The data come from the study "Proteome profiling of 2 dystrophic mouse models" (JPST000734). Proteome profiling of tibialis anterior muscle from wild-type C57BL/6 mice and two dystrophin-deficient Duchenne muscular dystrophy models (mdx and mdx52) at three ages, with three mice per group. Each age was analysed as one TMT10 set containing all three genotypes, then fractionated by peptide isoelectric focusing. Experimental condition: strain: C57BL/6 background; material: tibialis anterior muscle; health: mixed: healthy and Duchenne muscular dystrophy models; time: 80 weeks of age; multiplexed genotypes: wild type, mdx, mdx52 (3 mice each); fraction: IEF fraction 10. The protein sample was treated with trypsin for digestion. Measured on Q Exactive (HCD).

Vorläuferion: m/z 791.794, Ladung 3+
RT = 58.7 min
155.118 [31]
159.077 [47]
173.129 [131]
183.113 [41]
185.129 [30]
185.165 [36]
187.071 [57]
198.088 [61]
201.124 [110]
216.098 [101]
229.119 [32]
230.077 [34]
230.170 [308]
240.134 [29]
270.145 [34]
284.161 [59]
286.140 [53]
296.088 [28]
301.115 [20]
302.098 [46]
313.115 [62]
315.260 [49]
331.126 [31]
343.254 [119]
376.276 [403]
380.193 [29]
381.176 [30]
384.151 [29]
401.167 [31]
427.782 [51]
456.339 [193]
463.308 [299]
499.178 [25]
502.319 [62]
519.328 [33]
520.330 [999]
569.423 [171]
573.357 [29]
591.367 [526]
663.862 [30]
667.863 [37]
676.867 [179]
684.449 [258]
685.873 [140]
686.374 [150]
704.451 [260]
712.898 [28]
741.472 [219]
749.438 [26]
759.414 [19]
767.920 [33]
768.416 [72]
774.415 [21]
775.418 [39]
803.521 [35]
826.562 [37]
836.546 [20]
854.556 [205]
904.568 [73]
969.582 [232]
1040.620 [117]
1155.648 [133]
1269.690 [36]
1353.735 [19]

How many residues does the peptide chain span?
19 residues.

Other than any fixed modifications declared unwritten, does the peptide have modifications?
Yes: a TMT 6/10/11-plex tag on the N-terminus and a TMT 6/10/11-plex tag on K19.

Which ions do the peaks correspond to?
159.077 [internal DA-28] | 173.129 [internal TV-28] | 183.113 [internal TV-18] | 185.129 [internal IA] | 187.071 [internal DA] | 198.088 [internal NT-18] | 201.124 [internal TV] | 216.098 [internal NT] | 229.119 [internal LD] | 230.077 [internal DN] | 230.170 [cleaved tag] | 286.140 [internal LDG] | 301.115 [internal ADN] | 302.098 [internal DAD] | 313.115 [internal DNT-18] | 315.260 [a1] | 331.126 [internal DNT] | 343.254 [b1] | 376.276 [y1] | 401.167 [internal DGLD] | 456.339 [b2] | 463.308 [y2] | 502.319 [y8^2+] | 520.330 [y3] | 569.423 [b3] | 573.357 [y4-18] | 591.367 [y4] | 684.449 [b4] | 704.451 [y5] | 741.472 [b5] | 803.521 [y6] | 826.562 [a6] | 836.546 [b6-18] | 854.556 [b6] | 904.568 [y7] | 969.582 [b7] | 1040.620 [b8] | 1155.648 [b9] | 1269.690 [b10]

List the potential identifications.
[TMT6plex]-IILDGLDADNTVTVIAGSK[TMT6plex]
Conf.: secure
Next best: none close

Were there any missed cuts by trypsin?
None were missed.

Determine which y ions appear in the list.
y1, y2, y3, y4, y5, y6, y7 and y8.

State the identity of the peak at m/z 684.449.
The peak at m/z 684.449 is assigned to b4, which represents the first 4 residues (IILD), charge 1+.